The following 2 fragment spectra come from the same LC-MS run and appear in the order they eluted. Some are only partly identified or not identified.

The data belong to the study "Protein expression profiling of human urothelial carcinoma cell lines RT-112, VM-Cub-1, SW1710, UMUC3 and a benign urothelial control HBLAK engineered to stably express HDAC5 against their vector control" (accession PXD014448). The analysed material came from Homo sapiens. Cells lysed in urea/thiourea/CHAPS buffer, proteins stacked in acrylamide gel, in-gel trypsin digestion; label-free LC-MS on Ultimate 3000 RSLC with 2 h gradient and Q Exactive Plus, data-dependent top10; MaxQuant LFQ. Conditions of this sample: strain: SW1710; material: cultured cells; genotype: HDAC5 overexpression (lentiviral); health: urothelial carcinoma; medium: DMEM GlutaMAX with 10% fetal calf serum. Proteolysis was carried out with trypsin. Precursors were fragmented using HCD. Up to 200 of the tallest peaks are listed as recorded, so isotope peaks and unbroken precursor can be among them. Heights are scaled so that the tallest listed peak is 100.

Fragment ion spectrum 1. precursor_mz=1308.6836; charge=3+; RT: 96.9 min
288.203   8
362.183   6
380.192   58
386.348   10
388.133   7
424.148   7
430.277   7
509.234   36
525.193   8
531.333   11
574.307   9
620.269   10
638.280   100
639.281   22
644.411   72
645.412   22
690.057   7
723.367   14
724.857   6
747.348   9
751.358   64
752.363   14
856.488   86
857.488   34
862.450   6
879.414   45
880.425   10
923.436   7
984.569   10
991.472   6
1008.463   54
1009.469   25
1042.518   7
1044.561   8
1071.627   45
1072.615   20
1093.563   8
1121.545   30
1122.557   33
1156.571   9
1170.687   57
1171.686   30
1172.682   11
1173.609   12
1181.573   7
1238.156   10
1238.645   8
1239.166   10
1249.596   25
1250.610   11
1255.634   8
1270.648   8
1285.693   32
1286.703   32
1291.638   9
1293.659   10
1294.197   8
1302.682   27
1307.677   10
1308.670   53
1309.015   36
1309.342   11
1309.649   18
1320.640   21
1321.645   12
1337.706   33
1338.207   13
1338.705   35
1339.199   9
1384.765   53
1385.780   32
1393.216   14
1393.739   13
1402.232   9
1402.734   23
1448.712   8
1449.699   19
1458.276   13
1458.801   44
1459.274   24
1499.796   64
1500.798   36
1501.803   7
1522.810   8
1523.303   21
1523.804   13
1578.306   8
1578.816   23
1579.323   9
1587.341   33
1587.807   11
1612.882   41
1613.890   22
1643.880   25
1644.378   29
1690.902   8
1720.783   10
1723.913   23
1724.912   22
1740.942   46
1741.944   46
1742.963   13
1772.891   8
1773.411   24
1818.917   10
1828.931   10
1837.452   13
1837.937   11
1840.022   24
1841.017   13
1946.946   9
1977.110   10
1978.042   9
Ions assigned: 288.203 y2 +LR, 430.277 y4 +AA, 531.333 y5 +T, 644.411 y6 +L, 856.488 y8 +PD, 984.569 y9 +K, 1071.627 y10 +S, 1170.687 y11 +V, 1285.693 y12 +D, 1384.765 y13 +V, 1499.796 y14 +D, 1612.882 y15 +I, 1740.942 y16 +Q, 1840.022 y17 +V, 1977.110 y18 +H, 1238.156 y22^2+, 1337.706 y24^2+ +AQ, 1458.276 y26^2+ +LQ, 1522.810 y27^2+ +E, 1270.648 y33^3+, 380.192 b3 +LHE, 509.234 b4 +E, 638.280 b5 +E, 751.358 b6 +I, 879.414 b7 +Q, 1008.463 b8 +E, 1121.545 b9 +L, 1249.596 b10 +Q, 1320.640 b11 +A, 1448.712 b12 +Q, 724.857 b12^2+, 1818.917 b15 +IQE, 1946.946 b16 +Q, 1042.518 b17^2+ +H, 1723.913 y16-NH3, 862.450 y16-NH3^2+, 1044.561 y19-NH3^2+, 1293.659 y23-NH3^2+, 1393.216 y25-NH3^2+, 1578.306 y28-NH3^2+, 362.183 b3-H2O, 620.269 b5-H2O, 723.367 a6, 1302.682 precursor-NH3^3+, 388.133 int(EEE), 525.193 int(HEEE), 639.281 b5 isotope, 645.412 y6 isotope, 752.363 b6 isotope, 857.488 y8 isotope, 880.425 b7 isotope, 1009.469 b8 isotope, 1122.557 b9 isotope, 1171.686 y11 isotope, 1172.682 y11 2nd isotope, 1250.610 b10 isotope, 1286.703 y12 isotope, 1321.645 b11 isotope, 1338.207 y24^2+ isotope, 1338.705 y24^2+ 2nd isotope, 1339.199 y24^2+ 3rd isotope, 1385.780 y13 isotope, 1500.798 y14 isotope, 1501.803 y14 2nd isotope, 1523.303 y27^2+ isotope, 1523.804 y27^2+ 2nd isotope, 1578.816 y28-NH3^2+ isotope, 1579.323 y28-NH3^2+ 2nd isotope, 1613.890 y15 isotope, 1724.912 y16-NH3 isotope, 1741.944 y16 isotope, 1841.017 y17 isotope
Proposed peptide: LHEEEIQELQAQIQEQHVQIDVDVSKPDLTAALR with an M+1 precursor
Assignment confidence: more likely than not, 70%
Could also be: LHEEEIQELQAQ[Deamidated]IQEQHVQIDVDVSKPDLTAALR (less likely, 10%)

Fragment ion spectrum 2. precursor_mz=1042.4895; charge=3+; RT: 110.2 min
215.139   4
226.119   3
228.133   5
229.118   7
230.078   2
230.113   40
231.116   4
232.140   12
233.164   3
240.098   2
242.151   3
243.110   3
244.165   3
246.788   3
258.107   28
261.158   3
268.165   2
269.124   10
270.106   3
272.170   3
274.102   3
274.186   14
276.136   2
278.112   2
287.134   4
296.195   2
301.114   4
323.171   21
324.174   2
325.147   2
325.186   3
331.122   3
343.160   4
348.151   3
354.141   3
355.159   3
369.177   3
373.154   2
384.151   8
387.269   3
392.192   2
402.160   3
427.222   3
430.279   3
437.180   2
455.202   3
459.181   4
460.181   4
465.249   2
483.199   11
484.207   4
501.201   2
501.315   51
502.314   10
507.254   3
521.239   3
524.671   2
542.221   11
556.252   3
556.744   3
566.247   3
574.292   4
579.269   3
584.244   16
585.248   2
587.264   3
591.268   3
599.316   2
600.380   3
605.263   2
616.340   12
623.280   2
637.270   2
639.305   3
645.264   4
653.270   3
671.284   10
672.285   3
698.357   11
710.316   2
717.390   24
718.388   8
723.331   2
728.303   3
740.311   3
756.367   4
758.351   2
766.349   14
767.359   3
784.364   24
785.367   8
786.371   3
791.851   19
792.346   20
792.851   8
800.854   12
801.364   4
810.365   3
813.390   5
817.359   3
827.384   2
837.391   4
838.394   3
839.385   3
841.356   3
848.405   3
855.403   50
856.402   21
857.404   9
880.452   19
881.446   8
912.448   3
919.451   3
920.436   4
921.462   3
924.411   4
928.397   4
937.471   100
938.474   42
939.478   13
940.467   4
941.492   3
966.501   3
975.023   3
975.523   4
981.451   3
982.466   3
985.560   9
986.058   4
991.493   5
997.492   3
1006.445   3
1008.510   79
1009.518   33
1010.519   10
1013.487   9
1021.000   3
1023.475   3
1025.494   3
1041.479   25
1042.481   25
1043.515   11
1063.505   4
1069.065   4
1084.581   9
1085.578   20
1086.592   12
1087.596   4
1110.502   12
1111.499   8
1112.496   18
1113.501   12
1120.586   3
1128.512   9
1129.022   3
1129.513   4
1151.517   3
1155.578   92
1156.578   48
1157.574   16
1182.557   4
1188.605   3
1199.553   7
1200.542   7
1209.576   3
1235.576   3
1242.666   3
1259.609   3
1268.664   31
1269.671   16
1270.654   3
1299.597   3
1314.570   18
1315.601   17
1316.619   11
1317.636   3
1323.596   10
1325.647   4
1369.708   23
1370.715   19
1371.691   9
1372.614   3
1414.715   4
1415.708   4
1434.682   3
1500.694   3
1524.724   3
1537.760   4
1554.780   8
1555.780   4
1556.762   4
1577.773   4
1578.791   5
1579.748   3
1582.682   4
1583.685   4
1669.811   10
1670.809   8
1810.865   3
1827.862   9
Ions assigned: 274.186 y2 +VR, 387.269 y3 +L, 501.315 y4 +N, 616.340 y5 +D, 717.390 y6 +T, 880.452 y7 +Y, 937.471 y8 +G, 1008.510 y9 +A, 1155.578 y10 +F, 1268.664 y11 +L, 1369.708 y12 +T, 1554.780 y14 +GQ, 1669.811 y15 +D, 1827.862 y17 +SA, 1434.682 y26^2+, 258.107 b2 +[Carbamidomethyl]-AE, 355.159 b3 +P, 740.311 b6 +PQC[Carbamidomethyl], 841.356 b7 +T, 1112.496 b10 +SLA, 599.316 y5-NH3, 919.451 y8-H2O, 920.436 y8-NH3, 991.493 y9-NH3, 1537.760 y14-NH3, 1810.865 y17-NH3, 240.098 b2-H2O, 230.113 a2, 215.139 int(TL), 226.119 int(PQ), 228.133 int(NL), 230.078 int(DN), 233.164 int(LF-CO), 261.158 int(LF), 269.124 int(GQT-H2O), 274.102 int(SAD), 276.136 int(FAG), 287.134 int(GQT), 301.114 int(DGQ), 323.171 int(PPQ), 331.122 int(TDN), 343.160 int(DNL), 402.160 int(DGQT), 460.181 int(WSAD), 483.199 int(PPQC[Carbamidomethyl]), 584.244 int(PPQC[Carbamidomethyl]T), 671.284 int(PPQC[Carbamidomethyl]TS), 231.116 a2 isotope, 324.174 int(PPQ) isotope, 484.207 int(PPQC[Carbamidomethyl]) isotope, 502.314 y4 isotope, 585.248 int(PPQC[Carbamidomethyl]T) isotope, 672.285 int(PPQC[Carbamidomethyl]TS) isotope, 718.388 y6 isotope, 938.474 y8 isotope, 939.478 y8 2nd isotope, 1009.518 y9 isotope, 1010.519 y9 2nd isotope, 1113.501 b10 isotope, 1156.578 y10 isotope, 1157.574 y10 2nd isotope, 1269.671 y11 isotope, 1370.715 y12 isotope, 1555.780 y14 isotope, 1670.809 y15 isotope
Proposed peptide: [Carbamidomethyl]-AEPPQC[Carbamidomethyl]TSLAWSADGQTLFAGYTDNLVR
Assignment confidence: more likely than not, 70%